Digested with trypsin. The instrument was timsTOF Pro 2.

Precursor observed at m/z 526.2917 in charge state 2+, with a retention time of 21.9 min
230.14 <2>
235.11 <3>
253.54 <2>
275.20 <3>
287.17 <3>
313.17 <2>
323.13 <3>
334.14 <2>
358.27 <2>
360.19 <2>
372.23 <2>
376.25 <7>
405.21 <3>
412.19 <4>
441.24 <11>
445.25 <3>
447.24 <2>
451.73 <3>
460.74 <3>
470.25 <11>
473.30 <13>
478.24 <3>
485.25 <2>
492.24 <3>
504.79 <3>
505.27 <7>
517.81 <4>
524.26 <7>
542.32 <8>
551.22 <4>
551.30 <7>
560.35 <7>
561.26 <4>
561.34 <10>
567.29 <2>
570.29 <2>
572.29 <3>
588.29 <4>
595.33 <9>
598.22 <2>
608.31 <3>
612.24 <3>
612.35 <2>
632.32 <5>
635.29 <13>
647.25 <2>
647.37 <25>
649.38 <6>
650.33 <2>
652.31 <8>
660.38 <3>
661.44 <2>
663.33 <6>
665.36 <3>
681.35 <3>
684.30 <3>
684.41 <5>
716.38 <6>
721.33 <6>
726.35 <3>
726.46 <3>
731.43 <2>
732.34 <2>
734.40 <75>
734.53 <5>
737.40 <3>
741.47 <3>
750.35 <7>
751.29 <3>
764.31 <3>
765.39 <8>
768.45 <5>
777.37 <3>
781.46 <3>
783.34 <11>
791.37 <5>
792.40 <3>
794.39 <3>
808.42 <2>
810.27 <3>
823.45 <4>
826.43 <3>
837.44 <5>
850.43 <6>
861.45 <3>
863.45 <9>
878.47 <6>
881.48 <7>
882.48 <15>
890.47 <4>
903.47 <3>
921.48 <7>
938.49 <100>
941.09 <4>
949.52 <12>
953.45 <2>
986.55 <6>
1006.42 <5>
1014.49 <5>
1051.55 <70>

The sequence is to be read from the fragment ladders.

The precursor is at m/z 526.2917, its charge is 2+, and its neutral mass is 1050.569 Da.

Reading from the C-terminal end, the y series starts at water plus a proton (19.018):
y2 275.20: +256.18 = perhaps K + K
y3 376.25: +101.05 = T
y4 473.30: +97.05 = P
y5 560.35: +87.05 = S
y6 647.37: +87.02 = S
y7 734.40: +87.03 = S
y8 881.48: +147.08 = F
y9 938.49: +57.01 = G
Last y ion to whole peptide (MH+): 113.09 = L/I

b ions in order from the N-terminus, measured from a proton (1.007):
b ion 405.21: +404.20 = a gap (residues unknown)
b ion 492.24: +87.03 = S
b ion 777.37: +285.13 = maybe E + R, or V + W; order not shown
MH+ less water exceeds the last b ion by 256.20, corresponding to perhaps K + K

These steps get as far as LGFSSSPT<256.18>, leaving the gaps open. Mass does not tell L from I, so L stands for either.

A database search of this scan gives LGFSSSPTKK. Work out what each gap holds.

KK weighs 256.190, for the gap of 256.18.
The whole peptide comes to 1050.571 Da, against 1050.569 measured.

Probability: 0.99
Labelled peaks: y2 275.20; y3 376.25; b4 405.21; y8++ 441.24; y9-H2O++ 460.74; y4 473.30; b5 492.24; y5-H2O 542.32; y5 560.35; b6-H2O 561.26; y6 647.37; y7-H2O 716.38; y7 734.40; b8 777.37; y8-H2O 863.45; y8 881.48; y9-NH3 921.48; y9 938.49